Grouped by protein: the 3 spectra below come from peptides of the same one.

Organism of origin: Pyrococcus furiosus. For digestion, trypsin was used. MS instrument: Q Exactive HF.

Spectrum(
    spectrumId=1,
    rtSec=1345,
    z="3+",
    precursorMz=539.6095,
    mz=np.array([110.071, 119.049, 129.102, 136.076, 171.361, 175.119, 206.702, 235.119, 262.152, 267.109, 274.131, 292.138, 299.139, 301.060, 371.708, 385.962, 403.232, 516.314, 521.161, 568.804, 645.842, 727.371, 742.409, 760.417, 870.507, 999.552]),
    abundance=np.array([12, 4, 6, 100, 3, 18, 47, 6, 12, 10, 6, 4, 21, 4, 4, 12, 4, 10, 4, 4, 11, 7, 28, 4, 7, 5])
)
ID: YYGPHEKPELIDR, confident
Matched peaks: 136.076 imm Y, 742.409 y6, 299.139 a2, 175.119 y1, 110.071 imm H, 645.842 y11²⁺, 267.109 int HE, 516.314 y4, 727.371 y12²⁺, 870.507 y7, 235.119 int PH, 999.552 y8, 568.804 y9²⁺, 292.138 int GPH, 403.232 y3, 371.708 y6²⁺

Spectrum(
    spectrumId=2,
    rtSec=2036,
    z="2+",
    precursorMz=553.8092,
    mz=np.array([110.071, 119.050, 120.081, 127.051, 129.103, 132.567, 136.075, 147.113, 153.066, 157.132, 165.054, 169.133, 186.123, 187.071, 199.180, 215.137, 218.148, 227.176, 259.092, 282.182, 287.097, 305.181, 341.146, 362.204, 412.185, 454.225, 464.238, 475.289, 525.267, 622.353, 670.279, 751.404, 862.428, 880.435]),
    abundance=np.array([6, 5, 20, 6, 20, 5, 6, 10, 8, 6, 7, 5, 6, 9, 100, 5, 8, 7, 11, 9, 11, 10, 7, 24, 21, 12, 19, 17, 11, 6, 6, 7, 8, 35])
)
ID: IIEEFLGSAK, confident
Matched peaks: 199.180 a2, 880.435 y8, 362.204 y4, 120.081 imm F, 129.103 y1-H2O, 475.289 y5, 259.092 int EE, 147.113 y1, 305.181 y3, 218.148 y2, 862.428 y8-H2O, 751.404 y7, 227.176 b2, 622.353 y6

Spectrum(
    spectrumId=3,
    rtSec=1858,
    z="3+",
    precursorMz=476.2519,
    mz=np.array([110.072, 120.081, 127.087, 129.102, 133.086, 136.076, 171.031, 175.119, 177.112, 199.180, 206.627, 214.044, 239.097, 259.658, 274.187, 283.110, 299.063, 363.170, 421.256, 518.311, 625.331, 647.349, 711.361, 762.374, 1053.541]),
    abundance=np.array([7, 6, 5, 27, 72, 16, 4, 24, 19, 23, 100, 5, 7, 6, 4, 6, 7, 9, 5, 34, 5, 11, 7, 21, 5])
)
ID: LLM(ox)YKDEPFVR, confident
Matched peaks: 518.311 y4, 175.119 y1, 199.180 a2, 762.374 y6, 136.076 imm Y, 647.349 y5, 120.081 imm F, 259.658 y4²⁺, 1053.541 y8, 421.256 y3, 274.187 y2

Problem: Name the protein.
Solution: Putative [LysW]-L-2-aminoadipate/[LysW]-L-glutamate phosphate reductase (lysY, Q8U0B6).

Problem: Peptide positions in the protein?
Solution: IIEEFLGSAK (79-88), YYGPHEKPELIDR (106-118), LLMYKDEPFVR (243-253).

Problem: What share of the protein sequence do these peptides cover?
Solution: Of 330 residues, they cover 34 (10%).